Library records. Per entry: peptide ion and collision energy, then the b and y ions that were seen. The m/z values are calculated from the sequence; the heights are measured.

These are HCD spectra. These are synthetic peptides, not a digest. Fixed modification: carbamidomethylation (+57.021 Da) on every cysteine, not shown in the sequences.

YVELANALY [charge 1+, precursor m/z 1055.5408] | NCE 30
(392.182 999) b3
(263.139 589) b2
(761.383 480) b7
(505.266 270) b4
(576.303 230) b5
(690.346 110) b6
(295.165 90) y2
(182.081 60) y1

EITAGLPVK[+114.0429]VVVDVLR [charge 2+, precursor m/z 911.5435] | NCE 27
(1237.763 999) y10
(619.385 460) y10(2+)
(1407.868 170) y12
(472.240 160) b5
(790.480 140) y14(2+)
(739.956 130) y13(2+)
(585.324 120) b6
(1041.641 110) y8
(700.435 70) y6
(799.504 70) y7
(344.182 50) b3
(502.298 50) y4
(175.119 40) y1
(601.367 40) y5
(675.927 40) y11(2+)
(1140.710 40) y9
(1350.847 40) y11
(387.271 30) y3
(1579.953 30) y14

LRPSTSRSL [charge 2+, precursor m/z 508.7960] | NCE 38
(452.254 999) y8(2+)
(747.400 709) y7
(270.192 230) b2
(374.203 100) y7(2+)
(399.733 90) b7(2+)
(650.347 90) y6
(219.134 70) y2
(132.102 50) y1
(563.315 50) y5
(642.357 50) b6
(443.249 40) b8(2+)

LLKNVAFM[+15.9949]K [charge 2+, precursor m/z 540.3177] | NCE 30
(427.234 999) y7(2+)
(725.365 760) y6
(853.460 686) y7
(483.776 432) y8(2+)
(512.254 343) y4
(227.175 239) b2
(611.322 209) y5
(294.148 194) y2
(441.217 194) y3
(147.113 149) y1
(469.313 134) b4
(568.382 104) b5
(966.544 104) y8
(639.419 89) b6
(786.487 75) b7
(933.523 30) b8
(355.270 15) b3

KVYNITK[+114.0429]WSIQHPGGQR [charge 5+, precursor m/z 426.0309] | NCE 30
(514.273 999) y5
(490.257 260) y9(2+)
(583.297 260) y10(2+)
(257.640 230) y5(2+)
(651.332 210) y6
(417.220 160) y4
(505.277 140) b4
(326.170 90) y6(2+)
(503.595 90) y12(3+)
(779.391 90) y7
(390.199 80) y7(2+)
(618.361 80) b5
(446.741 70) y8(2+)
(469.913 70) y11(3+)
(175.119 60) y1
(391.234 60) b3
(228.171 30) b2
(704.366 30) y11(2+)
(719.409 30) b6
(979.507 30) y9
(360.199 20) y3
(412.224 20) b9(3+)
(574.317 20) b8(2+)
(892.475 20) y8

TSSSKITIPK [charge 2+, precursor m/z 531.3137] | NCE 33
(244.166 999) y2
(147.113 180) y1
(818.462 170) b8
(705.378 160) b7
(480.790 140) y9(2+)
(873.540 140) y8
(437.274 130) y8(2+)
(604.330 130) b6
(189.087 120) b2
(571.381 70) y5
(458.297 60) y4
(786.508 60) y7
(491.246 50) b5
(357.250 30) y3
(699.476 30) y6
(960.572 30) y9
(363.151 20) b4
(393.758 20) y7(2+)
(350.242 10) y6(2+)